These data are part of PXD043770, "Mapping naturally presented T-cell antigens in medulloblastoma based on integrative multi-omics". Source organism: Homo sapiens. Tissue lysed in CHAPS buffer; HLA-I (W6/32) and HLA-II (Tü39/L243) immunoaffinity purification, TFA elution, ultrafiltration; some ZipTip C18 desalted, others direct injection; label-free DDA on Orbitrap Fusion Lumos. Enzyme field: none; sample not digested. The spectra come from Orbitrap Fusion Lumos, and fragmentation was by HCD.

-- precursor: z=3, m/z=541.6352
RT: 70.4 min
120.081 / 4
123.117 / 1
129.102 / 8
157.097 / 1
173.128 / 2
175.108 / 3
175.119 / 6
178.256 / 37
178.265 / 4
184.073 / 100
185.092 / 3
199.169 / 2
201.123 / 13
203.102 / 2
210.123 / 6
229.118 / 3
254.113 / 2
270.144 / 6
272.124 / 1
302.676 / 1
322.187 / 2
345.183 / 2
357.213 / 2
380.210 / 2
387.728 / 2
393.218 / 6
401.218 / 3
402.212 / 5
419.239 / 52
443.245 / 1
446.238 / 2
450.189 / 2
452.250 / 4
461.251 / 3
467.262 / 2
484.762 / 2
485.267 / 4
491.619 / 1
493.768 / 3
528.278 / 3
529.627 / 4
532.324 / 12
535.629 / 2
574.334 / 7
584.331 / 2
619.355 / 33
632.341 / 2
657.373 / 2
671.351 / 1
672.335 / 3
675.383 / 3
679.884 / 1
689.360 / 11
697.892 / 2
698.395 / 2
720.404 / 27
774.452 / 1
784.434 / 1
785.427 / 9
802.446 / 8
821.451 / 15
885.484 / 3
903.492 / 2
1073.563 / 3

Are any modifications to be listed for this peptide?
No modification to report.

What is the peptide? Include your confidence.
DLKQFGLTTSIPFR (0.99)

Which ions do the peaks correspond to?
120.081,immonium F
175.108,int TT-CO
175.119,y1
185.092,int TT-H2O
201.123,a2
203.102,int TT
210.123,y3(2+)
229.118,b2
322.187,y2
345.183,b6(2+)
357.213,b3
402.212,y3-NH3
419.239,y3
443.245,b8-H2O(2+)
446.238,int QFGL
452.250,b8(2+)
461.251,int KQFG
467.262,b4-H2O
485.267,b4
493.768,b9-H2O(2+)
532.324,y4
535.629,precursor-H2O(3+)
619.355,y5
632.341,b5
671.351,b6-H2O
672.335,b6-NH3
689.360,b6
697.892,y12(2+)
698.395,y12(2+)+i
720.404,y6
774.452,a7
784.434,b7-H2O
802.446,b7
821.451,y7
885.484,b8-H2O
903.492,b8
1073.563,b10-H2O

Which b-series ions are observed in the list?
b2, b3, b4, b5, b6, b7 and b8.

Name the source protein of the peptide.
Laminin subunit alpha-2 (LAMA2, P24043), residues 3072 to 3085.